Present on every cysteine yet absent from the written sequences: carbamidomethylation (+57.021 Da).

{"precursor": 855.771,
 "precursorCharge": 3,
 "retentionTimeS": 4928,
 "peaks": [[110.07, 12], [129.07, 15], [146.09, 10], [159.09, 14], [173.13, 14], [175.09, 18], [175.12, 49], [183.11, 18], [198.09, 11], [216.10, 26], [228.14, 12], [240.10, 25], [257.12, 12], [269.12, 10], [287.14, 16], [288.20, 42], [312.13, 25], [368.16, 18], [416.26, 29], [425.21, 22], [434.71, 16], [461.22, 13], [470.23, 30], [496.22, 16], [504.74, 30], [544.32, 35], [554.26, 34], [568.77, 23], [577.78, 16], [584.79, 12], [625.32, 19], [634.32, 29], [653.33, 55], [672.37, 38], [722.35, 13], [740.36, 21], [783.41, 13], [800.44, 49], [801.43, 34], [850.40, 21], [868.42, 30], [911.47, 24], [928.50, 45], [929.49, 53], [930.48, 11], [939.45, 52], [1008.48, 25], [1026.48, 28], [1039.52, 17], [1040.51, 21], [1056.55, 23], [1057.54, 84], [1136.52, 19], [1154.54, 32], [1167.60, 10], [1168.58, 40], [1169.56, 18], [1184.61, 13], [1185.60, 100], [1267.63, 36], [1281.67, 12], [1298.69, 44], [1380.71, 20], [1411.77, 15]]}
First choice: SSHLEVSQASQLLQQ(deam)QQQQQLR
Assignment confidence: tentative
Competing matches: SSHLEVSQASQLLQQQ(deam)QQQQLR - speculative; SSHLEVSQASQLLQQQQ(deam)QQQLR - speculative
The peaks do not settle the modification site.
Protein: Nuclear receptor corepressor 1 (Ncor1, Q60974); Residues: 45-66; Precursor neutral mass: 2564.291 Da
Matched peaks, taking the likeliest candidate: 110.07 is imm. H | 175.12 is y1 | 198.09 is internal SQ-H2O | 216.10 is internal SQ | 257.12 is internal QQ | 269.12 is internal SQA-H2O | 287.14 is internal SQA | 288.20 is y2 | 312.13 is b3 | 416.26 is y3 | 425.21 is b4 | 434.71 is b8 2+ | 461.22 is b9-H2O 2+ | 470.23 is b9 2+ | 504.74 is b10-H2O 2+ | 544.32 is y4 | 554.26 is b5 | 568.77 is b11-H2O 2+ | 577.78 is b11 2+ | 584.79 is y9-NH3 2+ | 634.32 is b12 2+ | 653.33 is b6 | 672.37 is y5 | 722.35 is b7-H2O | 740.36 is b7 | 783.41 is y6-NH3 | 800.44 is y6 | 850.40 is b8-H2O | 868.42 is b8 | 911.47 is y7-NH3 | 928.50 is y7 | 939.45 is b9 | 1008.48 is b10-H2O | 1026.48 is b10 | 1040.51 is y8-NH3 | 1057.54 is y8 | 1136.52 is b11-H2O | 1154.54 is b11 | 1168.58 is y9-NH3 | 1185.60 is y9 | 1267.63 is b12 | 1281.67 is y10-NH3 | 1298.69 is y10 | 1380.71 is b13 | 1411.77 is y11

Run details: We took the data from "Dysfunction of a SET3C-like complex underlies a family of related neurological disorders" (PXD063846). Origin (species): Mus musculus. Sample conditions: strain: Flp-In T-REx 293; material: cells; genotype: TBLR1 knockout; treatment: bait: wild-type TBLR1-mCherry. Proteins were digested with trypsin. The fragments were produced by HCD.